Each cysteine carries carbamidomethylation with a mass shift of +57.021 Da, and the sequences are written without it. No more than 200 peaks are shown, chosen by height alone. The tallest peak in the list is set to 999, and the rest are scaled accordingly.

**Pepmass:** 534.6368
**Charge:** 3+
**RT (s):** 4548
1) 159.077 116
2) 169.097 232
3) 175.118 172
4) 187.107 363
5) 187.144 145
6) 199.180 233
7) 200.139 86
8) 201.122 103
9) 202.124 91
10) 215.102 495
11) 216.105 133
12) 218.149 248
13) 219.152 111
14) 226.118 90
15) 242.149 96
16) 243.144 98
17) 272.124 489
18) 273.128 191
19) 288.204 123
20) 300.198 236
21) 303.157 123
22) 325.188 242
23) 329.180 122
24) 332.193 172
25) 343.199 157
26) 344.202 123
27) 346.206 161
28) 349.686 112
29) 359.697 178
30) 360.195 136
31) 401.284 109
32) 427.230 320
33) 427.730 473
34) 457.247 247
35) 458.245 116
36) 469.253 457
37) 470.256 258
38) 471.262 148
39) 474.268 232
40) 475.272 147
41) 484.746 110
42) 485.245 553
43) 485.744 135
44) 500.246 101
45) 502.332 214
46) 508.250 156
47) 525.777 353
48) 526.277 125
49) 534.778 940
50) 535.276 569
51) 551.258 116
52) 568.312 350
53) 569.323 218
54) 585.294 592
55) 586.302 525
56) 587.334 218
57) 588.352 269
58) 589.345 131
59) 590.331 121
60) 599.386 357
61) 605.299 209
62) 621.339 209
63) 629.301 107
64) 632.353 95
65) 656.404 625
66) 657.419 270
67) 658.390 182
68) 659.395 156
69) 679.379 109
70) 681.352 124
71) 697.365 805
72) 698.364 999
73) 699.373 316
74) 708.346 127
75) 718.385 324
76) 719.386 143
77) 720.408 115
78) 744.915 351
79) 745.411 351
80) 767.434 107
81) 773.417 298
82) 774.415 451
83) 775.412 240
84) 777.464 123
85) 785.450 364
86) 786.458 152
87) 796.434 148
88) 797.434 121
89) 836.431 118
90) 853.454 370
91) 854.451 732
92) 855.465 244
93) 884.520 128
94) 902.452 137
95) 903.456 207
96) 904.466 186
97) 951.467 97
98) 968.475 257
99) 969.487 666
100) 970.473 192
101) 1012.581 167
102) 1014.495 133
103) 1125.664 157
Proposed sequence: LPEHLQVEGPTLLR
Reliability: 99%
Formula: C72H120N20O21
Theoretical neutral mass: 1600.8937 Da
Share of listed intensity explained: 18%
Cleavages seen: 11 of 13
From protein: Translation initiation factor eIF2B subunit delta (Eif2b4, A0A8C2MHI5)
Residues: 165-178
Organism: Cricetulus griseus
Neutral mass: 1600.889 Da
Order taken from the database: P2-H4
Peak annotations:
- y1, 175.118
- y2, 288.204
- y3, 401.284
- y4, 502.332
- y5, 599.386
- y5(2+), 300.198
- y6, 656.404
- y7, 785.450
- y8, 884.520
- y9, 1012.581
- y10, 1125.664
- y13(2+), 744.915
- b5, 590.331
- b6, 718.385
- b6(2+), 359.697
- y7-H2O, 767.434
- b6(2+) M+1, 360.195
- b6 M+1, 719.386
- y13(2+) M+1, 745.411
- y7 M+1, 786.458
Probably co-isolated: NKLNDLEDALQQAK, 3+, precursor 533.95. Ions: y2 218.149, b2 243.144, y3 346.206, y4 474.268, b5 585.294, y6 658.390, y7 773.417, y8 902.452

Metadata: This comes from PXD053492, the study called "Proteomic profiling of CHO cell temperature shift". Biological source: Cricetulus griseus. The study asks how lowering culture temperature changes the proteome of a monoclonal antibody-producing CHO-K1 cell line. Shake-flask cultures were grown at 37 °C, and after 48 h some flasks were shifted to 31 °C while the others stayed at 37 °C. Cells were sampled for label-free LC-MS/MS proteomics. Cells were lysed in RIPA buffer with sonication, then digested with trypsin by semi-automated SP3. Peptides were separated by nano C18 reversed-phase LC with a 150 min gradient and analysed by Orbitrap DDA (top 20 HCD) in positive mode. Protease used: trypsin. The instrument in this experiment was Orbitrap Eclipse; ions were fragmented by HCD.